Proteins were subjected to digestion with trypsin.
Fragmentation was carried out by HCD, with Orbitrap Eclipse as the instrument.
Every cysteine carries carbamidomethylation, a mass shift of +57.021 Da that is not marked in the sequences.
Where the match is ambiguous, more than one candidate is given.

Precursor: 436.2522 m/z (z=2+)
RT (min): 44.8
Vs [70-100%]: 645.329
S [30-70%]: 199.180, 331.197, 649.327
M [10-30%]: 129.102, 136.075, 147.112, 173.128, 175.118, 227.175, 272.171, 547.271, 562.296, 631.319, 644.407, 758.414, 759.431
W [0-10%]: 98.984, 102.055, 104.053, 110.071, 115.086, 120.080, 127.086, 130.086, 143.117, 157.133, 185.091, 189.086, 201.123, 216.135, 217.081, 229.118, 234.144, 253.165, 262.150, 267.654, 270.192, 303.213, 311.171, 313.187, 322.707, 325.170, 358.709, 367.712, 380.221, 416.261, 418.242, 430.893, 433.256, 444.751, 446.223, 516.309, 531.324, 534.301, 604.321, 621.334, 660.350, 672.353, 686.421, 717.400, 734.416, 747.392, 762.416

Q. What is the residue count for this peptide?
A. Number of residues: 8.

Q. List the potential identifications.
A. LIGGDLQR (very likely)

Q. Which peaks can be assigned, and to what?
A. y6 = 645.329, a2 = 199.180, y7 = 758.414, y1 = 175.118, b2 = 227.175, y3 = 416.261
Another precursor seems to contribute: IRYESLTDPSK [z=3] - y1 = 147.112, y2 = 234.144, b2 = 270.192, y3 = 331.197, b3 = 433.256, y4 = 446.223, y5 = 547.271, b4 = 562.296, b5 = 649.327, y6 = 660.350, b6 = 762.416